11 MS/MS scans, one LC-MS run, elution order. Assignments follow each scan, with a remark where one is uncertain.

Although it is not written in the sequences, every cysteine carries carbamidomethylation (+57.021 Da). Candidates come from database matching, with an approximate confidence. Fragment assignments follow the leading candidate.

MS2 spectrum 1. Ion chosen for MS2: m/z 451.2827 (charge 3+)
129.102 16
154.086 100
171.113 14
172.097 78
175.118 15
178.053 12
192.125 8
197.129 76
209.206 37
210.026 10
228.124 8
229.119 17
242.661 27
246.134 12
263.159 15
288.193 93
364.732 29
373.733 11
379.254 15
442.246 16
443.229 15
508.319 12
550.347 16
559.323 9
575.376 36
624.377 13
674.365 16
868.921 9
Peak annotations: none
Possible identities: no reliable match

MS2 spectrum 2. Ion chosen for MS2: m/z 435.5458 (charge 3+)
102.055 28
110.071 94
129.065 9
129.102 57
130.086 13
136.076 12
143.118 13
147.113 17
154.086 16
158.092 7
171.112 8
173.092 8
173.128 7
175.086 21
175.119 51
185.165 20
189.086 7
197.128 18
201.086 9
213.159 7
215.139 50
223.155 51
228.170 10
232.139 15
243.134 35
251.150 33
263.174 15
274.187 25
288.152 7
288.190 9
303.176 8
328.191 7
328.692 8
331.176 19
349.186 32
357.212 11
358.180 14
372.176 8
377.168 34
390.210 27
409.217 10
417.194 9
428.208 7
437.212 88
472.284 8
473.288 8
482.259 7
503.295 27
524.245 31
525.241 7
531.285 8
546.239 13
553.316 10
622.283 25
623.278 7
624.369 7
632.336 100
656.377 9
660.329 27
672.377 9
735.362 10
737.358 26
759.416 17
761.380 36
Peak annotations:
632.336  y6
175.119  y1
102.055  E immonium
232.139  y2
409.217  y9++
531.285  y5
328.191  y3-NH3
158.092  y1-NH3
Possible identities:
- MGVEAGGATGELGR [uncertain, 60%]

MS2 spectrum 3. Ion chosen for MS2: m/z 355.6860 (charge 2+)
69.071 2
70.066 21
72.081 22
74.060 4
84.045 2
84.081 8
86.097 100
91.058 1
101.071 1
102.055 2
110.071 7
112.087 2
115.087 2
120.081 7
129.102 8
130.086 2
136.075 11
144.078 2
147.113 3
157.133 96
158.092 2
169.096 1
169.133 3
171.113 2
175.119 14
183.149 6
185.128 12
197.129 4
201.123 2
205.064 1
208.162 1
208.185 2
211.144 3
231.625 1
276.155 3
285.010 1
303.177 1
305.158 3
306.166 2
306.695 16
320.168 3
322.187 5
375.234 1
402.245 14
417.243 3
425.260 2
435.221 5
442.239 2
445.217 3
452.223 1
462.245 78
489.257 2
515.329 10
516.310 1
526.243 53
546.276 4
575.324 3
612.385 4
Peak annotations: none
Possible identities: no reliable match

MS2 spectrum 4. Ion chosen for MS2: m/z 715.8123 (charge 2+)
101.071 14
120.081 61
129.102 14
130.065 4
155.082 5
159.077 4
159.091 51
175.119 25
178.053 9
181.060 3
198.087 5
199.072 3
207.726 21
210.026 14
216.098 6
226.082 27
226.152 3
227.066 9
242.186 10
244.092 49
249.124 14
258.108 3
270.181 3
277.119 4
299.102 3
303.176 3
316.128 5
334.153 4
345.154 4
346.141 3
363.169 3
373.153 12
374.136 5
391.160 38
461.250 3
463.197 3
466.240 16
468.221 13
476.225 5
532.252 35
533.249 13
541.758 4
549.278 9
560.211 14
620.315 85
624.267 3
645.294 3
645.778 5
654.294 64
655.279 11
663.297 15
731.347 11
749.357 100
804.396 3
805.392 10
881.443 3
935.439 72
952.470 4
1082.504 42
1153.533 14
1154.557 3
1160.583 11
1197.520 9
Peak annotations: none
Possible identities: no peptide assigned

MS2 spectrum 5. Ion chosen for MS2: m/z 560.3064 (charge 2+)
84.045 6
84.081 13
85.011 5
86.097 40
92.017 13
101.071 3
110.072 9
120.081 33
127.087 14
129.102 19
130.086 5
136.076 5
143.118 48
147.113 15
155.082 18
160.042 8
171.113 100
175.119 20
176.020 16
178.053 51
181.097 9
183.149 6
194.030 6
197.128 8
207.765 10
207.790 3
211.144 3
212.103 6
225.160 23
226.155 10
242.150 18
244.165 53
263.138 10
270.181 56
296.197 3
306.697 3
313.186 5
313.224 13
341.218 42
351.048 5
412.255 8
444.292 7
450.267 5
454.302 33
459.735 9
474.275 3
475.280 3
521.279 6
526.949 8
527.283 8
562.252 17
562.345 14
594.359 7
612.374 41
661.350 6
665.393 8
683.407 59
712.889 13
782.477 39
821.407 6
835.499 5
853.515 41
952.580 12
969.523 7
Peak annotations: none
Possible identities: unknown

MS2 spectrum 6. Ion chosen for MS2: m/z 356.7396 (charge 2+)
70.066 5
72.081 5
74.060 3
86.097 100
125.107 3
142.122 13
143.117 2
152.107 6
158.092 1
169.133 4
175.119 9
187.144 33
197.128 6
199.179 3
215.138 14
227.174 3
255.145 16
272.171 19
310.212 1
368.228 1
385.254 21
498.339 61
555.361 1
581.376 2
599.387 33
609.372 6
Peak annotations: none
Possible identities: unassigned

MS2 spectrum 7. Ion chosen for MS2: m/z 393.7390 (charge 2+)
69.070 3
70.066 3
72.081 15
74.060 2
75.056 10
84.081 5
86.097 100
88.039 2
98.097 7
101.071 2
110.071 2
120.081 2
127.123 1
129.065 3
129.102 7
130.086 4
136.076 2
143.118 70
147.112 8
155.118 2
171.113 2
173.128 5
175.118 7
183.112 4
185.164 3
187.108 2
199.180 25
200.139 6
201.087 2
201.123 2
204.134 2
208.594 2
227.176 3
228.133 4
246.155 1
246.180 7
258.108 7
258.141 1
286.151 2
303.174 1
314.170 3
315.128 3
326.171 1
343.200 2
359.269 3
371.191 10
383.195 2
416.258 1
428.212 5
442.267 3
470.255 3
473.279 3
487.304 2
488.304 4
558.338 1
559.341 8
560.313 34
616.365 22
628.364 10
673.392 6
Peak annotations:
86.097  L/I immonium
143.118  a2
199.180  int. LI-CO
616.365  y5
147.112  y1
129.102  y1-H2O
673.392  y6
84.081  K-NH3 immonium
130.086  y1-NH3
488.304  y4
227.176  int. LI
101.071  Q immonium
171.113  b2
88.039  D immonium
Possible identities:
- LGQLIDK [outside chance, 20%]
- QLADLVK [outside chance, 10%]
- QIADLVK [outside chance, 10%]

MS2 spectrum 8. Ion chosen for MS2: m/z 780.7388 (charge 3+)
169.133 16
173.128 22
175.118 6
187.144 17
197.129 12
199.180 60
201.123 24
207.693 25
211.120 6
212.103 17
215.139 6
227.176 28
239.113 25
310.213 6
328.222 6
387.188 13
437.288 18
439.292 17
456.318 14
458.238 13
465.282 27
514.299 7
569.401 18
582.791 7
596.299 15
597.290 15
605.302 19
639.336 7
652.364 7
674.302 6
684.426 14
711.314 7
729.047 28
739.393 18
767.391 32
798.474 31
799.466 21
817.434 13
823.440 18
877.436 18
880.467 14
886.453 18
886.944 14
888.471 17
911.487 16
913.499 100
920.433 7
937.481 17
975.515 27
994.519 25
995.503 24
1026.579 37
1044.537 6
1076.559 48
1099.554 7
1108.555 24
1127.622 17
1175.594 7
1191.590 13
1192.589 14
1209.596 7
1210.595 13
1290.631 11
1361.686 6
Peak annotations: none
Possible identities: no confident match

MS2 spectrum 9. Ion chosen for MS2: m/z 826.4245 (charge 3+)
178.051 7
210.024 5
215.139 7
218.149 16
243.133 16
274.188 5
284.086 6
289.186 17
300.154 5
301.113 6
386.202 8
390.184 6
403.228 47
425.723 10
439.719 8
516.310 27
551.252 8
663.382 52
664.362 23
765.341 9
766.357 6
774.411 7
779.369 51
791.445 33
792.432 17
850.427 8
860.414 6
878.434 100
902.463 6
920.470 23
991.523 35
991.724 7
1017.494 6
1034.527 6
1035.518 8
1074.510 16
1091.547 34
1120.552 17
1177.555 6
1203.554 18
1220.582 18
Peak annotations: none
Possible identities: none found

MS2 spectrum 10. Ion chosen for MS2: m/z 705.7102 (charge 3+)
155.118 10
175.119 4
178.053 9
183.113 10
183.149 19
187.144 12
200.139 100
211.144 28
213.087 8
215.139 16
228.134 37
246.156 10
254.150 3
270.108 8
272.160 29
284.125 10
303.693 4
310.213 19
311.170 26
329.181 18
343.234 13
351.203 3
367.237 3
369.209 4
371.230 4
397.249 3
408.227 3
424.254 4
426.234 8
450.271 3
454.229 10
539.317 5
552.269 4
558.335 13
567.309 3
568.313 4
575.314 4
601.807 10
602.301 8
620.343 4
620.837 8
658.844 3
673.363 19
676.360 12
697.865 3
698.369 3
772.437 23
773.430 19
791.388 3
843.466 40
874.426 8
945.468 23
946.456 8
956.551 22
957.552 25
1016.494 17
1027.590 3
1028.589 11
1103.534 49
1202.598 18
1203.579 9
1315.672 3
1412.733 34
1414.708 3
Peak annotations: none
Possible identities: none found

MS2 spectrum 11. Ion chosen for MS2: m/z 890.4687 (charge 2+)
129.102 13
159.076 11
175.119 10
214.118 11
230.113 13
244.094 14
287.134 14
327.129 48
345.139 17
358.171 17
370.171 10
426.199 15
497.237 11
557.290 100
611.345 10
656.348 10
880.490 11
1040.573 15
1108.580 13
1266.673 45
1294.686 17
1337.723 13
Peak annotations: none
Possible identities: no peptide assigned

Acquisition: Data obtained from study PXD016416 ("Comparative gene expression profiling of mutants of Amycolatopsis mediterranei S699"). Material from Amycolatopsis mediterranei S699 was analysed. Recorded for this sample: material: cells. Proteins were proteolysed with trypsin. Acquisition was done on Q Exactive.